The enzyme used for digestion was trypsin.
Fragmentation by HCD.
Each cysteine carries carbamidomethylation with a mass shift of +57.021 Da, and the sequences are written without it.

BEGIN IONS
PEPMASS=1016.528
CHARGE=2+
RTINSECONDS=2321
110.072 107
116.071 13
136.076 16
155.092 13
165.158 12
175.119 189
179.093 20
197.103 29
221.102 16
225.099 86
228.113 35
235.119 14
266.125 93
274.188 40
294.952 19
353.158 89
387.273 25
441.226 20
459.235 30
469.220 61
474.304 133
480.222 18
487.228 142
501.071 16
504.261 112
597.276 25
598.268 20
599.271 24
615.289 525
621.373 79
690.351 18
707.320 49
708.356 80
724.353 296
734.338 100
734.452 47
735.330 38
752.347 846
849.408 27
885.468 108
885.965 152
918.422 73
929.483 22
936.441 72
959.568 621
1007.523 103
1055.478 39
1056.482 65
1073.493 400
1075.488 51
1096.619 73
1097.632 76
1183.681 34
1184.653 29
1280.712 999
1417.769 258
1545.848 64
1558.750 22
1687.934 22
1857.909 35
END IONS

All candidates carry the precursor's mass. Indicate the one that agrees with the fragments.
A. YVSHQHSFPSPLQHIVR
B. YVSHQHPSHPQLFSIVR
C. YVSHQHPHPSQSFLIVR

The answer is YVSHQHPSHPQLFSIVR, option B. Matched ions (b and y): 12 for A, 22 for B and 15 for C.

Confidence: 99%
Labelled peaks: 110.072 = imm(H), 136.076 = imm(Y), 175.119 = y1, 197.103 = internal SH-CO, 225.099 = internal SH, 235.119 = internal HP, 266.125 = internal HQ, 274.188 = y2, 353.158 = internal SHQ, 387.273 = y3, 459.235 = a4, 469.220 = b4-H2O, 474.304 = y4, 487.228 = b4, 597.276 = b5-H2O, 598.268 = b5-NH3, 615.289 = b5, 621.373 = y5, 724.353 = a6, 734.338 = b6-H2O, 734.452 = y6, 735.330 = b6-NH3, 752.347 = b6, 849.408 = b7, 885.468 = y15 2+, 885.965 = y15 2+ 13C, 918.422 = b8-H2O, 929.483 = b16 2+, 936.441 = b8, 959.568 = y8, 1007.523 = p-H2O 2+, 1055.478 = b9-H2O, 1056.482 = b9-NH3, 1073.493 = b9, 1096.619 = y9, 1097.632 = y9 13C, 1183.681 = y10, 1280.712 = y11, 1417.769 = y12, 1545.848 = y13, 1558.750 = b13, 1857.909 = b16